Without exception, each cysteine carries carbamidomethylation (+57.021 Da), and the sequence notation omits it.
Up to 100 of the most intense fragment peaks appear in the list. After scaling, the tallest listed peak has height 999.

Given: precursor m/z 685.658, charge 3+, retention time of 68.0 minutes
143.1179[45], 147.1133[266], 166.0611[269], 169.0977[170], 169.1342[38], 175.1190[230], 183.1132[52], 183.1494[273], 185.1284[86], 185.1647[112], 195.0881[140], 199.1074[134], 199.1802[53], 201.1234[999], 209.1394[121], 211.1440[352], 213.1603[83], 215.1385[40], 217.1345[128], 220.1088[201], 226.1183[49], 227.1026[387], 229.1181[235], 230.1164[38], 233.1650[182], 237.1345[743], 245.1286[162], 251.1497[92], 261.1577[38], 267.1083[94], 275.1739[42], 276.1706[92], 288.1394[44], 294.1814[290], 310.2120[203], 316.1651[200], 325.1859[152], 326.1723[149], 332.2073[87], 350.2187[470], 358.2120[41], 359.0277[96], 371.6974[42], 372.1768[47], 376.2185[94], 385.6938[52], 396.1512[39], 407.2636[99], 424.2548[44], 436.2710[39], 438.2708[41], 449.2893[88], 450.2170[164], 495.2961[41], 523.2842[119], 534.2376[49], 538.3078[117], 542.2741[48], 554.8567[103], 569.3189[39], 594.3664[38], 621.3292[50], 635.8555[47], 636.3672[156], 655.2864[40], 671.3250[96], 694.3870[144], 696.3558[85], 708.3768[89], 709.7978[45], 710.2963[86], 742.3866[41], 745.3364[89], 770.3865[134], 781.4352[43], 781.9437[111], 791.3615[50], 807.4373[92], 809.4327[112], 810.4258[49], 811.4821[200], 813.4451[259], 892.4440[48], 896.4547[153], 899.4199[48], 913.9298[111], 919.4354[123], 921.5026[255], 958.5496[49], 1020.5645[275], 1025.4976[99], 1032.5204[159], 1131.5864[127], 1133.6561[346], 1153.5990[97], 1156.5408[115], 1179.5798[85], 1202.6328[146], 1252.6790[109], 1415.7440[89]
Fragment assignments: {"201.1234": "a2", "294.1814": "y2", "147.1133": "y1", "229.1181": "b2", "450.2170": "b7++", "896.4547": "y8", "694.3870": "y6", "770.3865": "b6", "538.3078": "y4", "1156.5408": "y10", "809.4327": "y7", "913.9298": "y15++", "407.2636": "y3", "1025.4976": "y9", "276.1706": "y2-H2O", "385.6938": "b6++", "899.4199": "b7", "542.2741": "int FKEH", "709.7978": "b12++", "288.1394": "int GVM", "742.3866": "a6", "396.1512": "int EHE"}
Candidates, best first:
1. DLFKEHEMESDGVMLFK (99%)
Molecular formula: C91H139N21O29S2; Explained intensity: 26%; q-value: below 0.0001; Protein match: Protein disulfide-isomerase (DPMN_032325, A0A9D4M3R1); Protein positions: 188-204; Neutral mass: 2053.952 Da; Order taken from the database: D1-L2, F3-H6

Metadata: Sample: Dreissena polymorpha. The protease used was trypsin. Note that the instrument was Q Exactive HF.